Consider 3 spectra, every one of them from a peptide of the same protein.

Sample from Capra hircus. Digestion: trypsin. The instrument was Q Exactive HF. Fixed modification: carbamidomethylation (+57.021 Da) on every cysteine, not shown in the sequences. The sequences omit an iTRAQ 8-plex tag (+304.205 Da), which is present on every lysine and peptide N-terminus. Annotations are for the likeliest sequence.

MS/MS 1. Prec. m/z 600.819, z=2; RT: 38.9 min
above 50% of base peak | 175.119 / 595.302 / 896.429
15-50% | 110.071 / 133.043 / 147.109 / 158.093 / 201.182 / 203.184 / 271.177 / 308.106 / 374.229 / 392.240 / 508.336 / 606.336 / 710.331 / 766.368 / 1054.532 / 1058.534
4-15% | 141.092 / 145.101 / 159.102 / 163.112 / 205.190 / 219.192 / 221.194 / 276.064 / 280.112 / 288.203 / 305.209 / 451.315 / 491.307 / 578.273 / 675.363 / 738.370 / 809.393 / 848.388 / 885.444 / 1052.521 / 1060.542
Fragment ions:
- 133.043: imm C(cam)
- 158.093: y1-NH3
- 175.119: y1
- 271.177: y2-NH3
- 276.064: DC internal
- 280.112: CF-CO internal
- 288.203: y2
- 308.106: CF internal
- 392.240: b1
- 491.307: b2
- 578.273: y4-NH3
- 595.302: y4
- 606.336: b3
- 710.331: y5
- 738.370: a4
- 766.368: b4
- 809.393: y6
Ranking:
#1 SVDCFLR (confidence 99%)

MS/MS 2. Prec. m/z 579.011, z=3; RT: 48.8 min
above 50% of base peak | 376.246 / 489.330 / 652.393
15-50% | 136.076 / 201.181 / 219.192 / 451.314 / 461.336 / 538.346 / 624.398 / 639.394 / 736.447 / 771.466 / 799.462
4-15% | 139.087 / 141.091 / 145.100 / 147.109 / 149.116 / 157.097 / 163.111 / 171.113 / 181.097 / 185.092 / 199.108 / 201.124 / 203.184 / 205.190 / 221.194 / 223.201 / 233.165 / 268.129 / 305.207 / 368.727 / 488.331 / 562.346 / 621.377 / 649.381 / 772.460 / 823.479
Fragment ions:
- 136.076: imm Y
- 157.097: SP-CO internal
- 171.113: PT-CO internal
- 181.097: PT-H2O internal
- 185.092: SP internal
- 199.108: PT internal
- 201.124: IS internal
- 368.727: y4^2+
- 376.246: b1
- 451.314: y1
- 461.336: a2
- 489.330: b2
- 538.346: y2
- 621.377: y3-H2O
- 624.398: a3
- 639.394: y3
- 652.393: b3
- 736.447: y4
- 771.466: a4
- 799.462: b4
- 823.479: y5
Ranking:
#1 ALYFISPTSK (confidence 99%)

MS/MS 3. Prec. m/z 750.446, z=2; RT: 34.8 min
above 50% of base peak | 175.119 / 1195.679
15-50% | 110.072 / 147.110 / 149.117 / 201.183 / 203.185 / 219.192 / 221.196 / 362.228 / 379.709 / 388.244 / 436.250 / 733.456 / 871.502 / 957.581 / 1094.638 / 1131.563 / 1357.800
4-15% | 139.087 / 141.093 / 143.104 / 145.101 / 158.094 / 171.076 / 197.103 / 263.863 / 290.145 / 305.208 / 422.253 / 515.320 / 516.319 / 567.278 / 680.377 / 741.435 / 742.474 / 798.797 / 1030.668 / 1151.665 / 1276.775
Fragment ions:
- 110.072: imm H
- 158.094: y1-NH3
- 175.119: y1
- 290.145: y2
- 436.250: b5^2+
- 515.320: a2
- 516.319: y4
- 741.435: prec-H2O^2+
- 742.474: y6
- 871.502: b5
- 957.581: y8
- 1094.638: y9
Ranking:
#1 THSQLIIIDR (confidence 99%)

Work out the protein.
Syntaxin binding protein 3 (STXBP3, A0A452EAT9).

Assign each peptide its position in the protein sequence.
ALYFISPTSK (78-87), SVDCFLR (88-94), THSQLIIIDR (232-241).

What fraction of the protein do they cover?
Of 593 residues, they cover 27 (5%).